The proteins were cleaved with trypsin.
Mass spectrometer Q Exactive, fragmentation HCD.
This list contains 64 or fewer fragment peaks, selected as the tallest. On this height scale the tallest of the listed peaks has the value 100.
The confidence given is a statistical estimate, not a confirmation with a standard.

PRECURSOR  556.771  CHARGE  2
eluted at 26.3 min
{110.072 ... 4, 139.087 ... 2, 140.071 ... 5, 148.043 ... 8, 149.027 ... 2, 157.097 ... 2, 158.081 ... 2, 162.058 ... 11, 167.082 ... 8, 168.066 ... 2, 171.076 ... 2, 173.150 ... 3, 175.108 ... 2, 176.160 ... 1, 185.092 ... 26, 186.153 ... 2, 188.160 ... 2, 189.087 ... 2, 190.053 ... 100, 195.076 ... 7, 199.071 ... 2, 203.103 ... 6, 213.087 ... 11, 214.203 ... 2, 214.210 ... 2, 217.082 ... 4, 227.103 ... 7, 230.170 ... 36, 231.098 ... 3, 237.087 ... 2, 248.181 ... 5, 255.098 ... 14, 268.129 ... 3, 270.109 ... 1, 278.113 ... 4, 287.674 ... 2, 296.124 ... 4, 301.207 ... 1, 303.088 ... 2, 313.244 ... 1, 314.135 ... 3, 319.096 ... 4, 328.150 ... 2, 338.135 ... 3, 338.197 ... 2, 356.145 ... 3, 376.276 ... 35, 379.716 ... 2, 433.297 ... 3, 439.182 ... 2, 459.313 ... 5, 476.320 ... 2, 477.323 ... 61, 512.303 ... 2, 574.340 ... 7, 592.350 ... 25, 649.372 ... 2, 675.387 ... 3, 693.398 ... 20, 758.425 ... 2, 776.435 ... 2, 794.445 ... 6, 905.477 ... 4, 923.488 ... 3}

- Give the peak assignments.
  162.058	a1
175.108	int TT-CO
185.092	int TT-H2O
189.087	int TD-CO
190.053	b1
199.071	int TD-H2O
203.103	int TT
213.087	int ET-H2O
217.082	int TD
230.170	cleaved tag
231.098	int ET
255.098	b2-CH4SO
319.096	b2
338.197	y4-H2O^2
356.145	b3-CH4SO
376.276	y1
459.313	y2-H2O
477.323	y2
574.340	y3-H2O
592.350	y3
675.387	y4-H2O
693.398	y4
776.435	y5-H2O
794.445	y5
905.477	y6-H2O
923.488	y6

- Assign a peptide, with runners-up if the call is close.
  [+42.0106]-M[+15.9949]ETTDTK[+229.1629] [near certain]

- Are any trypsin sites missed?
  None.